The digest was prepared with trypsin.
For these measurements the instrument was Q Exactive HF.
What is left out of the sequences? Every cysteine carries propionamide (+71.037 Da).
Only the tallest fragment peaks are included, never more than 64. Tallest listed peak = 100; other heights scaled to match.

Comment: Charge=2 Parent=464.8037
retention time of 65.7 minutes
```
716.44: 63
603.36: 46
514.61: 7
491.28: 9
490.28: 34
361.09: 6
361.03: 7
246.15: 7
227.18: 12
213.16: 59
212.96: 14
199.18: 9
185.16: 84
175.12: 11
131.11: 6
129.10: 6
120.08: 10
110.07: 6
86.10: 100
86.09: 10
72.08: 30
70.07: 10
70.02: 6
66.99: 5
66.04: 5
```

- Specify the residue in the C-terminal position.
  R (arginine).

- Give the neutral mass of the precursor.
  It comes to 927.593 Da, via (m/z − 1.00728) × 2.

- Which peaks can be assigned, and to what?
  86.10 [Imm-L/I], 185.16 [a2], 716.44 [y6], 213.16 [b2], 603.36 [y5], 490.28 [y4], 72.08 [Imm-V], 227.18 [internal-IL], 175.12 [y1], 199.18 [internal-IL-CO], 246.15 [y2]

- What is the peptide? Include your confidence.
  LVILMLAR (almost certain, 99%)

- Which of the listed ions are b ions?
  b2.